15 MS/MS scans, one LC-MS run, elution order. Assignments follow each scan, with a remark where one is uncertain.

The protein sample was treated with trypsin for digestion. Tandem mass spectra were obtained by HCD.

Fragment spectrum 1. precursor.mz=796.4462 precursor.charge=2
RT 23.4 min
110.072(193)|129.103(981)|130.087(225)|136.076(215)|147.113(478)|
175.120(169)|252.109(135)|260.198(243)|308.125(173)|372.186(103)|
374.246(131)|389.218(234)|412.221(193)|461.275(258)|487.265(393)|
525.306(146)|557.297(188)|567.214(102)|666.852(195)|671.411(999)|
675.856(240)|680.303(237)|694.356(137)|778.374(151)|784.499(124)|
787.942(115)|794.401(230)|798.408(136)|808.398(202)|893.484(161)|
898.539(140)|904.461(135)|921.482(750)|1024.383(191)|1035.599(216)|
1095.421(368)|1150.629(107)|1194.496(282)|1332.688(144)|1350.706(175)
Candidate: KLAEDHNIPLSNIK
Posterior probability: 70%
Also possible: KIAEDHNIPLSNIK 30%
Mass alone cannot separate the I and L versions.
Measured neutral mass: 1590.878 Da
Annotation (best match): 147.113 -> y1, 260.198 -> y2, 374.246 -> y3, 461.275 -> y4, 671.411 -> y6, 784.499 -> y7, 898.539 -> y8, 1035.599 -> y9, 1150.629 -> y10, 1350.706 -> y12, 675.856 -> y12(2+), 557.297 -> b5, 694.356 -> b6, 808.398 -> b7, 921.482 -> b8, 1332.688 -> b12, 666.852 -> b12(2+), 129.103 -> y1-H2O, 130.087 -> y1-NH3, 904.461 -> b8-NH3, 893.484 -> a8, 252.109 -> int(HN), 412.221 -> int(PLSN), 525.306 -> int(PLSNI), 110.072 -> imm H

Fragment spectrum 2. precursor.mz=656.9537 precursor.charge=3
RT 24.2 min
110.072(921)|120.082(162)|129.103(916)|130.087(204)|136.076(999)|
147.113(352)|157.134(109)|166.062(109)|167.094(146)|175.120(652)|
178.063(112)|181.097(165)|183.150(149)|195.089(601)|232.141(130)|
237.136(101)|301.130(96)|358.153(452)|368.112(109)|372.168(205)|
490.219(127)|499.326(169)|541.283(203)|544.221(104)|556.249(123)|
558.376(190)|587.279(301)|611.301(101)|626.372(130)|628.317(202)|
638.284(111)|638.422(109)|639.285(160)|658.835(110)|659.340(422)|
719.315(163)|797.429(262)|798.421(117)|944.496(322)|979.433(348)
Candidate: YQNNQNLDPYYHEDR
Posterior probability: 90%
Formula: C85H117N25O30
Matched intensity: 32%
Measured neutral mass: 1967.839 Da
Annotation: 175.120 -> y1, 556.249 -> y4, 719.315 -> y5, 979.433 -> y7, 490.219 -> y7(2+), 110.072 -> imm H, 136.076 -> imm Y

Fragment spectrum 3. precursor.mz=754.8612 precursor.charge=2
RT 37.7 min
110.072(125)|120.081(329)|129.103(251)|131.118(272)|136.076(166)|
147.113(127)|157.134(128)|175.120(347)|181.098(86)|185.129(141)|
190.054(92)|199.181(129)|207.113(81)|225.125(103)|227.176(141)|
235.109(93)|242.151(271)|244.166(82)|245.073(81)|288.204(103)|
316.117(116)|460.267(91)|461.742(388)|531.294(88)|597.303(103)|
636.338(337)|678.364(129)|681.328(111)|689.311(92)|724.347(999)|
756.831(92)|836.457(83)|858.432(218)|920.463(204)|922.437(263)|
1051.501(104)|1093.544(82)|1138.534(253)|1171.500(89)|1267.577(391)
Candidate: LQESMNQFNELR
Posterior probability: 99%
Formula: C63H101N19O22S
Matched intensity: 33%
Measured neutral mass: 1507.708 Da
Annotation: 175.120 -> y1, 288.204 -> y2, 531.294 -> y4, 678.364 -> y5, 920.463 -> y7, 1051.501 -> y8, 1138.534 -> y9, 1267.577 -> y10, 242.151 -> b2, 689.311 -> y11-H2O(2+), 225.125 -> b2-NH3, 120.081 -> imm F

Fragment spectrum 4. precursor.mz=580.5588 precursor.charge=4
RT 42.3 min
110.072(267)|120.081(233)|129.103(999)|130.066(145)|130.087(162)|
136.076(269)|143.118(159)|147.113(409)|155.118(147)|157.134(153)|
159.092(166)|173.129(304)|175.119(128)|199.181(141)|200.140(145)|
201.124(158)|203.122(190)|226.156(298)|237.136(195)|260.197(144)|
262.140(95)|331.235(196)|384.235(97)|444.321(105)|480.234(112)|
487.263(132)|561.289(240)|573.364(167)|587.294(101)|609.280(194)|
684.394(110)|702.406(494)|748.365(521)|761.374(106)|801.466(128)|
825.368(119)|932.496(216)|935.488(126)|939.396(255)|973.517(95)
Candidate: GLKPYVTLHHWDTPLGLEDK
Posterior probability: 60%
Measured neutral mass: 2318.206 Da
Annotation: 147.113 -> y1, 262.140 -> y2, 561.289 -> y5, 587.294 -> y10(2+), 129.103 -> y1-H2O, 130.087 -> y1-NH3, 143.118 -> a2, 110.072 -> imm H, 136.076 -> imm Y, 159.092 -> imm W
Probably co-isolated: VHGWETDNVEEIALK (3+, m/z 580.63): 237.136 -> b2, 260.197 -> y2, 331.235 -> y3, 444.321 -> y4, 480.234 -> b4, 573.364 -> y5, 609.280 -> b5, 702.406 -> y6, 801.466 -> y7, 939.396 -> b8

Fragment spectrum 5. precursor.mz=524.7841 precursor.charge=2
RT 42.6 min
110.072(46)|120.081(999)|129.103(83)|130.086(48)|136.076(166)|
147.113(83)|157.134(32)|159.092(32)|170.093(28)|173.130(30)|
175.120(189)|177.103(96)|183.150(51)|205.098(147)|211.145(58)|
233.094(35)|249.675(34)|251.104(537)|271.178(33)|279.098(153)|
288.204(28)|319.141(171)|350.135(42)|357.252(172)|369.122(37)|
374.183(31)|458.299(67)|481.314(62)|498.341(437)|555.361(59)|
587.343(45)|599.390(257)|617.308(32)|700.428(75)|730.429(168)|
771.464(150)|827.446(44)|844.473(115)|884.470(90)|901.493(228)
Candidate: FGNMTPLLR
Posterior probability: 99%
Formula: C47H77N13O12S
Matched intensity: 62%
Measured neutral mass: 1047.554 Da
Annotation: 175.120 -> y1, 288.204 -> y2, 498.341 -> y4, 249.675 -> y4(2+), 599.390 -> y5, 730.429 -> y6, 844.473 -> y7, 901.493 -> y8, 205.098 -> b2, 319.141 -> b3, 271.178 -> y2-NH3, 481.314 -> y4-NH3, 827.446 -> y7-NH3, 884.470 -> y8-NH3, 177.103 -> a2, 183.150 -> int(PL-CO), 211.145 -> int(PL), 233.094 -> int(MT), 120.081 -> imm F
Probably co-isolated: DYAIETPLK (2+, m/z 525.28): 147.113 -> y1, 279.098 -> b2, 350.135 -> b3, 357.252 -> y3, 458.299 -> y4, 587.343 -> y5, 700.428 -> y6, 771.464 -> y7

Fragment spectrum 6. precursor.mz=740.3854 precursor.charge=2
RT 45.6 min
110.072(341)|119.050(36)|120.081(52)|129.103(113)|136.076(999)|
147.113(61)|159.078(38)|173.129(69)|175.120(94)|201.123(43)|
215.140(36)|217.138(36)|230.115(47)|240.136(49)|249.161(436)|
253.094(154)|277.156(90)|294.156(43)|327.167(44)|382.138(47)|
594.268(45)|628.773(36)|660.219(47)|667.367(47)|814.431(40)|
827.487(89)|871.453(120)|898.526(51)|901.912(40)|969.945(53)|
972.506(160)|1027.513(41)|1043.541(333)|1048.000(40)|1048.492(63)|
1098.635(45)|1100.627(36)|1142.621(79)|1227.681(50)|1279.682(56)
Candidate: DHESLAPIFTPPR
Posterior probability: 90%
Formula: C67H102N18O20
Matched intensity: 21%
Measured neutral mass: 1478.756 Da
Annotation: 175.120 -> y1, 827.487 -> y7, 898.526 -> y8, 1098.635 -> y10, 1227.681 -> y11, 253.094 -> b2, 382.138 -> b3, 110.072 -> imm H, 120.081 -> imm F

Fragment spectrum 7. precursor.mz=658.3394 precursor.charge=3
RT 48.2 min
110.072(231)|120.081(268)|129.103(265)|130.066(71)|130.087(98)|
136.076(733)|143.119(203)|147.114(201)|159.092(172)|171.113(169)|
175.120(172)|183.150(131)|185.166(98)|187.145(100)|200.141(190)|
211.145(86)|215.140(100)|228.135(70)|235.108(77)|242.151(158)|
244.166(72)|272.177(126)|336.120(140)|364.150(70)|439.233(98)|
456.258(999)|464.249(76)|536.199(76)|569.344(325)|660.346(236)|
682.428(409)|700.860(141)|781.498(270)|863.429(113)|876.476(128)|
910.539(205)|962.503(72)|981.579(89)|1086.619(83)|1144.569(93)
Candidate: WLTTAPGAATTHWYQLR
Posterior probability: 60%
Measured neutral mass: 1971.996 Da
Annotation: 175.120 -> y1, 700.860 -> y12(2+), 272.177 -> a2, 110.072 -> imm H, 136.076 -> imm Y, 159.092 -> imm W
Probably co-isolated: GDYAEVLLPPSR (2+, m/z 658.85): 336.120 -> b3, 456.258 -> y4, 536.199 -> b5, 569.344 -> y5, 682.428 -> y6, 781.498 -> y7, 910.539 -> y8, 981.579 -> y9

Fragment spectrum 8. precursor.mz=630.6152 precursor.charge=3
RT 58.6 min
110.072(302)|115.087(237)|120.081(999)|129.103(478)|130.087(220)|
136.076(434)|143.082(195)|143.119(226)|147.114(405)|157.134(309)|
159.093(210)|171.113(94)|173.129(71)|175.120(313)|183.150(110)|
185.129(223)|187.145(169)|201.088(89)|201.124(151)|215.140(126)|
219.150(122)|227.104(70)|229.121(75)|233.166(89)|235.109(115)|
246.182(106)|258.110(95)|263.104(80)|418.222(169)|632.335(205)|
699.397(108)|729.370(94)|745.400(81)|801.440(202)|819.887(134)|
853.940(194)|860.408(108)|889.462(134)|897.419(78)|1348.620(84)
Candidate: AADFLMDEHMVPDGWR
Posterior probability: 90%
Formula: C83H120N22O25S2
Matched intensity: 35%
Measured neutral mass: 1888.824 Da
Annotation: 175.120 -> y1, 418.222 -> y3, 729.370 -> y6, 860.408 -> y7, 143.082 -> b2, 258.110 -> b3, 115.087 -> a2, 110.072 -> imm H, 120.081 -> imm F, 159.093 -> imm W

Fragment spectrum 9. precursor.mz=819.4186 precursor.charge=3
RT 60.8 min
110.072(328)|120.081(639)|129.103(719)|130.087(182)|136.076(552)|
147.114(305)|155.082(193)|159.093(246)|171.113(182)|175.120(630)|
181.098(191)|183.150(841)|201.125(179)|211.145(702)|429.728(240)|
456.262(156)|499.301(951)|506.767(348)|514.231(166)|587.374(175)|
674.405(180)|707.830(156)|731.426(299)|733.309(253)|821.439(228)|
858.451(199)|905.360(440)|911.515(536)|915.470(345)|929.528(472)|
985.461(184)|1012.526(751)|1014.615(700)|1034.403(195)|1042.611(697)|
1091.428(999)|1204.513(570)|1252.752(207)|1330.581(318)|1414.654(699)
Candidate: RFAVLSGPTIPIIGEGDEEANDR
Posterior probability: 99%
Formula: C106H170N30O37
Matched intensity: 62%
Measured neutral mass: 2455.234 Da
Annotation: 175.120 -> y1, 733.309 -> y6, 905.360 -> y8, 1034.403 -> y9, 1091.428 -> y10, 1204.513 -> y11, 1414.654 -> y13, 707.830 -> y13(2+), 587.374 -> b5, 674.405 -> b6, 731.426 -> b7, 929.528 -> b9, 1042.611 -> b10, 1252.752 -> b12, 911.515 -> b9-H2O, 456.262 -> b9-H2O(2+), 1014.615 -> a10, 155.082 -> int(GP), 171.113 -> int(AV), 183.150 -> int(IP-CO), 201.125 -> int(LS), 211.145 -> int(IP), 120.081 -> imm F

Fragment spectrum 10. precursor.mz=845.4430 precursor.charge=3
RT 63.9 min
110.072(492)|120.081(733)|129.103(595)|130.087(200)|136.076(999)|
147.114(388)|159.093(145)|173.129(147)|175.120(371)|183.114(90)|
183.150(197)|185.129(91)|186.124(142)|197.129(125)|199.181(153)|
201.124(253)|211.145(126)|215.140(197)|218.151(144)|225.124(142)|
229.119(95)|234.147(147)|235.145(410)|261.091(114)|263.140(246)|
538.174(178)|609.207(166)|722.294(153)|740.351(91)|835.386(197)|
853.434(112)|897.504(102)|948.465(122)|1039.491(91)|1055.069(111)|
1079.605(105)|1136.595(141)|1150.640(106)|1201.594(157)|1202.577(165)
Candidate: VYYSTQAAIRPPTFVFFVNDAK
Posterior probability: 60%
Measured neutral mass: 2533.307 Da
Annotation: 147.114 -> y1, 218.151 -> y2, 1055.069 -> y19(2+), 1136.595 -> y20(2+), 263.140 -> b2, 129.103 -> y1-H2O, 130.087 -> y1-NH3, 201.124 -> y2-NH3, 235.145 -> a2, 185.129 -> int(AI), 120.081 -> imm F, 136.076 -> imm Y

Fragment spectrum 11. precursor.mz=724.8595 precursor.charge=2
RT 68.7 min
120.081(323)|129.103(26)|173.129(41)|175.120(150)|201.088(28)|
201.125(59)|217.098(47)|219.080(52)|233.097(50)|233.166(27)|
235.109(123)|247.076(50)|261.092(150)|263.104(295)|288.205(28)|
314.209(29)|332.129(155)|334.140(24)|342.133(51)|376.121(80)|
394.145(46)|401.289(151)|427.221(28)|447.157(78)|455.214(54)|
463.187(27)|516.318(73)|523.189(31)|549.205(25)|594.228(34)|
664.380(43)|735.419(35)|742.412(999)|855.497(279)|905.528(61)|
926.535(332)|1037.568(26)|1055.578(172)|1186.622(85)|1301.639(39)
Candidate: FDMEALPEDLIR
Posterior probability: 99%
Formula: C64H101N15O21S
Matched intensity: 89%
Measured neutral mass: 1447.704 Da
Annotation: 175.120 -> y1, 288.205 -> y2, 401.289 -> y3, 516.318 -> y4, 742.412 -> y6, 855.497 -> y7, 926.535 -> y8, 1055.578 -> y9, 1186.622 -> y10, 1301.639 -> y11, 263.104 -> b2, 394.145 -> b3, 523.189 -> b4, 594.228 -> b5, 1037.568 -> y9-H2O, 235.109 -> a2, 201.088 -> int(EA), 219.080 -> int(DM-CO), 233.097 -> int(ME-CO), 247.076 -> int(DM), 261.092 -> int(ME), 332.129 -> int(MEA), 342.133 -> int(PED), 376.121 -> int(DME), 447.157 -> int(DMEA), 455.214 -> int(LPED), 120.081 -> imm F
Probably co-isolated: TVLVEPTSGNTGIGLAFIAASR (3+, m/z 725.40): 201.125 -> b2, 314.209 -> b3, 664.380 -> y6, 735.419 -> y7, 905.528 -> y9

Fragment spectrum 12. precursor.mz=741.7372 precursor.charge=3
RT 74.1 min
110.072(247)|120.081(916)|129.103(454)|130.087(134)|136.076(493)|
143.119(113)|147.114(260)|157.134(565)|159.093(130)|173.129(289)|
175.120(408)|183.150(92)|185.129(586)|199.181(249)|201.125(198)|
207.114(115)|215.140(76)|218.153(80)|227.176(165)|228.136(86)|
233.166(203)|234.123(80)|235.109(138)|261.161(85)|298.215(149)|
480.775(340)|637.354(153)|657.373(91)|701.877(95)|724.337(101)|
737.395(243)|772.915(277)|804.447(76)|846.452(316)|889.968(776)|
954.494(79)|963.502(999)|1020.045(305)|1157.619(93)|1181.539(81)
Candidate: ALIFSFAAEVVDRFPNASIR
Posterior probability: 99%
Formula: C103H159N27O28
Matched intensity: 77%
Measured neutral mass: 2222.190 Da
Annotation: 175.120 -> y1, 657.373 -> y6, 804.447 -> y7, 480.775 -> y8(2+), 637.354 -> y11(2+), 701.877 -> y12(2+), 737.395 -> y13(2+), 772.915 -> y14(2+), 846.452 -> y15(2+), 889.968 -> y16(2+), 963.502 -> y17(2+), 1020.045 -> y18(2+), 185.129 -> b2, 298.215 -> b3, 1157.619 -> y10-NH3, 954.494 -> y17-H2O(2+), 157.134 -> a2, 173.129 -> int(SI-CO), 199.181 -> int(LI-CO), 201.125 -> int(SI), 207.114 -> int(FS-CO), 227.176 -> int(LI), 233.166 -> int(IF-CO), 235.109 -> int(FS), 261.161 -> int(IF), 120.081 -> imm F

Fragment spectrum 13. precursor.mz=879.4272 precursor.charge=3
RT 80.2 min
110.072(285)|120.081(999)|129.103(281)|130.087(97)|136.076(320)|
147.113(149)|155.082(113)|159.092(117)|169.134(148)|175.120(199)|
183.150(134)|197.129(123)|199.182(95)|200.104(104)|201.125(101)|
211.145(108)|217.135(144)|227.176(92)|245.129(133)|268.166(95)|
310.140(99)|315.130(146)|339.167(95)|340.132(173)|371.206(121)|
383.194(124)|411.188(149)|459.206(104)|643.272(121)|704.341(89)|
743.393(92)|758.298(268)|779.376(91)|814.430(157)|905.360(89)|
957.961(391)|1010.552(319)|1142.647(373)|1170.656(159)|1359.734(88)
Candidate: QADLFFPPDFADDFPVAMQISHK
Posterior probability: 90%
Formula: C123H174N28O35S
Matched intensity: 61%
Measured neutral mass: 2635.260 Da
Annotation: 147.113 -> y1, 371.206 -> y3, 743.393 -> y6, 814.430 -> y7, 1010.552 -> y9, 957.961 -> y17(2+), 200.104 -> b2, 315.130 -> b3, 129.103 -> y1-H2O, 130.087 -> y1-NH3, 411.188 -> b4-NH3, 704.341 -> b6-H2O, 169.134 -> int(PV-CO), 197.129 -> int(PV), 201.125 -> int(IS), 217.135 -> int(FP-CO), 245.129 -> int(FP), 268.166 -> int(PVA), 310.140 -> int(PPD), 643.272 -> int(PPDFAD), 110.072 -> imm H, 120.081 -> imm F

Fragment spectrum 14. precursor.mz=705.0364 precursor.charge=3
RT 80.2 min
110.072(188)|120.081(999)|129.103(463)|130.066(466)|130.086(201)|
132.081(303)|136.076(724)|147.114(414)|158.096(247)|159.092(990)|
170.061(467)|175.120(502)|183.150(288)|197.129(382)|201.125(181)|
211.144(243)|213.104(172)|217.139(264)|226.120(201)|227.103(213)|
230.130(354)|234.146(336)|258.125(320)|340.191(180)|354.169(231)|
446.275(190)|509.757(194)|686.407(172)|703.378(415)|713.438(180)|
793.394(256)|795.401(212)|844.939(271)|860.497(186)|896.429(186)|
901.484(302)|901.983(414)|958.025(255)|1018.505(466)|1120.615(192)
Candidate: LPNFFNYPPYFTLQPVR
Posterior probability: 90%
Formula: C105H145N23O24
Matched intensity: 26%
Measured neutral mass: 2112.087 Da
Annotation: 175.120 -> y1, 713.438 -> y6, 860.497 -> y7, 1120.615 -> y9, 211.144 -> b2, 896.429 -> b7, 183.150 -> a2, 120.081 -> imm F, 136.076 -> imm Y

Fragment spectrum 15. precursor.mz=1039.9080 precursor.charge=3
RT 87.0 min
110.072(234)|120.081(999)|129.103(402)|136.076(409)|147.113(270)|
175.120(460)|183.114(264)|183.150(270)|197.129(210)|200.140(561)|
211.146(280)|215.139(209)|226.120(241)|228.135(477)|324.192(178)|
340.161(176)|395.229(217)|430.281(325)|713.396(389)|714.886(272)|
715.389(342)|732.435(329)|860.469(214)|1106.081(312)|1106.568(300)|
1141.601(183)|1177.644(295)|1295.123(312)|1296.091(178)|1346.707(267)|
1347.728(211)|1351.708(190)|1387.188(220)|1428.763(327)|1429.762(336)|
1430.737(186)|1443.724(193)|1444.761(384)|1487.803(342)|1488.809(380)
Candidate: VFRPDGVILFSDILTPLSGMNIPFDIIK
Posterior probability: 60%
Measured neutral mass: 3116.702 Da
Annotation: 147.113 -> y1, 732.435 -> y6, 1347.728 -> y12, 1444.761 -> y13, 1346.707 -> b12, 1429.762 -> b26(2+), 129.103 -> y1-H2O, 715.389 -> y6-NH3, 120.081 -> imm F